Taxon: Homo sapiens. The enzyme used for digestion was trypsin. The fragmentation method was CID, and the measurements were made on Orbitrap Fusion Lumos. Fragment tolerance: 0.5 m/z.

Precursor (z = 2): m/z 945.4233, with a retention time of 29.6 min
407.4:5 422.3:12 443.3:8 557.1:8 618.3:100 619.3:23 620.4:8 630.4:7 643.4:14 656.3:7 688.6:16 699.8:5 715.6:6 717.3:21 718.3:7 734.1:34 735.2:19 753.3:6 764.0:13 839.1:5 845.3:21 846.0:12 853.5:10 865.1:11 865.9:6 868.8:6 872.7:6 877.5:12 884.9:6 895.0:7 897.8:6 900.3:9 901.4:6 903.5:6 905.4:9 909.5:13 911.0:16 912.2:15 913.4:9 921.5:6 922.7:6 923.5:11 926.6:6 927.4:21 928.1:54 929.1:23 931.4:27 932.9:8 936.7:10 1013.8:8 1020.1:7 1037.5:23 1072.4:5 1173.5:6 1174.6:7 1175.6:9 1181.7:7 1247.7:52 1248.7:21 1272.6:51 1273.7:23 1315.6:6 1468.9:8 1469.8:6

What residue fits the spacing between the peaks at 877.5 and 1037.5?
Difference 160.0, in line with cysteine (C) with carbamidomethylation (residue mass 160.0).

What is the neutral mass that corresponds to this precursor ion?
It is 1888.832 Da, since (m/z − 1.00728) × 2 gives that value.

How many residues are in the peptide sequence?
Number of residues: 15.

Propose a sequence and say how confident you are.
TVYC[Trioxidation]KPIC[Carbamidomethyl]C[Carbamidomethyl]VPVC[Carbamidomethyl]SR
Est. probability: 90%

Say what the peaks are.
422.3  y_3 +C[Carbamidomethyl]SR
618.3  y_5 +PV
877.5  y_7 +C[Carbamidomethyl]V
1037.5  y_8 +C[Carbamidomethyl]
1247.7  y_10 +PI
688.6  y_11^2 +K
764.0  y_12^2 +C[Trioxidation]
895.0  y_14^2 +VY
643.4  b_5
853.5  b_7 +PI
1173.5  b_9 +C[Carbamidomethyl]C[Carbamidomethyl]
1272.6  b_10 +V
1468.9  b_12 +PV
936.7  parent-H2O^2
619.3  y_5 iso1
1248.7  y_10 iso1
1273.7  b_10 iso1
1469.8  b_12 iso1

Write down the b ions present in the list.
b5, b7, b9, b10 and b12.

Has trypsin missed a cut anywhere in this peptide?
None present.

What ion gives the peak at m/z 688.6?
m/z 688.6 is assigned as y_11^2, that is, the last 11 residues (KPICCVPVCSR), charge 2+.